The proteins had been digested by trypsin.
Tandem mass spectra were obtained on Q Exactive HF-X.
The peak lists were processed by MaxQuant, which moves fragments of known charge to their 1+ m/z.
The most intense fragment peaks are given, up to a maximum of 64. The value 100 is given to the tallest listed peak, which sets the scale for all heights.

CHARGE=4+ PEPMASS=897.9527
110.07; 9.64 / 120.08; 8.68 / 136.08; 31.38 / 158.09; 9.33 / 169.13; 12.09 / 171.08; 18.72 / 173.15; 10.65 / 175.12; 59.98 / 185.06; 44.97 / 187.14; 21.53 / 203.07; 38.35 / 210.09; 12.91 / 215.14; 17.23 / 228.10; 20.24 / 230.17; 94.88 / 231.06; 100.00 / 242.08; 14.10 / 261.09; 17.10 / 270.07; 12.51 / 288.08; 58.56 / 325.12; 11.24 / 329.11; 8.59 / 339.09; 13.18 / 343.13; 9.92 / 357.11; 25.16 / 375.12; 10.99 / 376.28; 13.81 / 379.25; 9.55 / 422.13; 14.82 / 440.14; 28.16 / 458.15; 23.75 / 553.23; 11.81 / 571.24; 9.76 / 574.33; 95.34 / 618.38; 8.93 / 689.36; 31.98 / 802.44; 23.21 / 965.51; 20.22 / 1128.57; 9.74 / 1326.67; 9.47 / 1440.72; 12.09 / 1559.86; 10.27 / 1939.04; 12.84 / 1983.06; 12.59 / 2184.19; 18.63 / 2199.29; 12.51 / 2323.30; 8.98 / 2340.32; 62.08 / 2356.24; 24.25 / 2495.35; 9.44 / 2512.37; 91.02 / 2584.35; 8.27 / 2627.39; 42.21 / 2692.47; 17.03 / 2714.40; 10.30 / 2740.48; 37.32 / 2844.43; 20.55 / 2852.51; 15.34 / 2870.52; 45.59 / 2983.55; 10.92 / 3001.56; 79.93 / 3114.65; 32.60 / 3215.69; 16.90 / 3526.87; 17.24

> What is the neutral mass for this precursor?
The expression (m/z − 1.00728) × 4 evaluates to 3587.782 Da.

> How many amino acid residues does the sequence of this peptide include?
29 residues long.

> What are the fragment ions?
y1 175.12; y5 574.33; y6 689.36; y7 802.44; y8 965.51; y9 1128.57; y11 1326.67; y13 1440.72; y16 1983.06; y17 2340.32; y19 2512.37; y20 2627.39; y21 2740.48; b2 231.06; b3 288.08; b4 375.12; y1-NH3 158.09; y17-NH3 2323.30; y19-NH3 2495.35; y22-NH3 2852.51; y23-NH3 2983.55; b3-H2O 270.07; b4-H2O 357.11; b5-H2O 458.15; b6-H2O 571.24; a2 203.07; TL-CO internal 187.14; TL internal 215.14; ME internal 261.09; Imm-Y 136.08; whole tag 230.17

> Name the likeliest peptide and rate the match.
DDGSTLMEIDGDK[TMT6plex]GK[TMT6plex]QGGPTYYIDTNALR
Conf.: 99%